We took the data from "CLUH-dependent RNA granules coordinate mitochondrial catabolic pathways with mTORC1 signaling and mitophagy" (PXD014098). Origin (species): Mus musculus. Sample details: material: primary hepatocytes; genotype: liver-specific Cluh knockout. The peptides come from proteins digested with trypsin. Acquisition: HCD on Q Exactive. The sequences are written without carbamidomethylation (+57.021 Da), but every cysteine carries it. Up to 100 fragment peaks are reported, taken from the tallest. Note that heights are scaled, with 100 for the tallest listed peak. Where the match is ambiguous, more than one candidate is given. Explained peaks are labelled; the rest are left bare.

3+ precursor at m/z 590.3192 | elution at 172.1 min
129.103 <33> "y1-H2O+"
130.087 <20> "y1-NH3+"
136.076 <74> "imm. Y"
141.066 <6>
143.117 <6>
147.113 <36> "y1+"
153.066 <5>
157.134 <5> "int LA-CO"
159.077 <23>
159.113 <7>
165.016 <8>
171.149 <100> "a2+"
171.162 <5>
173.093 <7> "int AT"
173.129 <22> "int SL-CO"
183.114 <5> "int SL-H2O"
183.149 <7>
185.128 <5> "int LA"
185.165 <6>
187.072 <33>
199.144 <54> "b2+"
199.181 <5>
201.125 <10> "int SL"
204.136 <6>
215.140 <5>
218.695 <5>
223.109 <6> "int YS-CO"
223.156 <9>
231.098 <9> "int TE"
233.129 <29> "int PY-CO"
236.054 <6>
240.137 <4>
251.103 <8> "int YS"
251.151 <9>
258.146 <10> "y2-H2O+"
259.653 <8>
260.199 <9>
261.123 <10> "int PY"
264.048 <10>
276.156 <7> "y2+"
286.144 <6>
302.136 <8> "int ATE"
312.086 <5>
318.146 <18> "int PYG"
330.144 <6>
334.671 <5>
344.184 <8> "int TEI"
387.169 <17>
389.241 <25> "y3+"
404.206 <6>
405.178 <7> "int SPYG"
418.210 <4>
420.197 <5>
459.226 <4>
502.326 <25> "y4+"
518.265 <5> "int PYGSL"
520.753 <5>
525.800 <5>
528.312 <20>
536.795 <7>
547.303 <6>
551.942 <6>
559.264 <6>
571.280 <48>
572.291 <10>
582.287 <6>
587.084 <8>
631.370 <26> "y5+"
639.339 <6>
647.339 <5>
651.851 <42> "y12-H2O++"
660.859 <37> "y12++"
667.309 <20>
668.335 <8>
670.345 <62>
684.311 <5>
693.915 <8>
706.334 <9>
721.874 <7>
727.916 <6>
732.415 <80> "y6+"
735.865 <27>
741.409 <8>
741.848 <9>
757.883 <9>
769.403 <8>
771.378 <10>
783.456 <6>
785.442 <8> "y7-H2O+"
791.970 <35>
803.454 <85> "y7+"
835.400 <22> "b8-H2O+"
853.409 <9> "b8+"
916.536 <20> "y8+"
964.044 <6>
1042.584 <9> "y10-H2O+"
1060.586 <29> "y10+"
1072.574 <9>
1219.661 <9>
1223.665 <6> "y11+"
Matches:
1. VVYSPYGSLATEILQ[Deamidated]K - firm
Modified residues: deamidation on Q15; Monoisotopic mass: 1767.9295 Da; Precursor error: +3.6 ppm; Intensity explained: 59%